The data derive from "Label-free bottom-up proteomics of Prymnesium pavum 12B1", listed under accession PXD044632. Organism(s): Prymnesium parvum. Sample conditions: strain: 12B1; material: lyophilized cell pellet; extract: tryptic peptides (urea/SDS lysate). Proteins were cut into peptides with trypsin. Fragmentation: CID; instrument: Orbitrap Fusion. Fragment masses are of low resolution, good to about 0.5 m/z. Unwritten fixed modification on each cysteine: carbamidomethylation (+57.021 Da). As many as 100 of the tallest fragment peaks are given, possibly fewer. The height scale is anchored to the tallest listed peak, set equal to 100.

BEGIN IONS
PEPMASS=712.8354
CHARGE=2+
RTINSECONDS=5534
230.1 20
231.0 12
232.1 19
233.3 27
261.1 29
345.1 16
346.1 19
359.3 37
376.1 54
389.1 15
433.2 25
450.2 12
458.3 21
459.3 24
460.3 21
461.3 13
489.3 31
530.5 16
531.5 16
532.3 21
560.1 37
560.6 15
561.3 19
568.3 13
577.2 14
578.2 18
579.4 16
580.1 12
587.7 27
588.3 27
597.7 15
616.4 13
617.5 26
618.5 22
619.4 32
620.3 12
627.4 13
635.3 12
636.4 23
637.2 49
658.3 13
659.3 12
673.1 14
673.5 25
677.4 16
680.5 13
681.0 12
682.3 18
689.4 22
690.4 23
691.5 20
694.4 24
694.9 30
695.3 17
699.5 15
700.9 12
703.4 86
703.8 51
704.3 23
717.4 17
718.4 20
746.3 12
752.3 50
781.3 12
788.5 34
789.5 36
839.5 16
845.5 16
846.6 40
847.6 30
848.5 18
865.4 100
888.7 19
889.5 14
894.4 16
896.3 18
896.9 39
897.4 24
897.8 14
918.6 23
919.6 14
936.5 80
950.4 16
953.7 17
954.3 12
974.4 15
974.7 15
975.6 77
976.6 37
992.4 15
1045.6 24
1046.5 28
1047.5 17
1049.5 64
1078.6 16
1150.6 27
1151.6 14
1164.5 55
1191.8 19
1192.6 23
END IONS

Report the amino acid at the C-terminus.
Lysine (K).

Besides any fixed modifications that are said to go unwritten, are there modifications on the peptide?
Yes, it carries oxidation on M1.

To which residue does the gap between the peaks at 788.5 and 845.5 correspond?
Observed difference: 57.0. Matching residue: glycine (G). Residue mass: 57.0.

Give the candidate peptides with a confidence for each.
  M(+15.99)LDLALDGFGNDK (0.99)

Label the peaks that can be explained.
b2 (261.1) | y3 or b3 (376.1) | y4 (433.2) | b4 (489.3) | a5 (532.3) | b5 (560.1) | y6 (637.2) | parent-H2O(2+) (703.8) | y7 (752.3) | b7 (788.5) | b8 (845.5) | y8 (865.4) | y9 (936.5) | b9 (992.4) | y10 (1049.5) | y11 (1164.5)

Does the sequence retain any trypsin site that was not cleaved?
Zero missed sites.

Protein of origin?
Annexin (AB1Y20_001796, A0AB34KEK0), residues 512 to 524.

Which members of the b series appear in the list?
b2, b4, b5, b7, b8 and b9.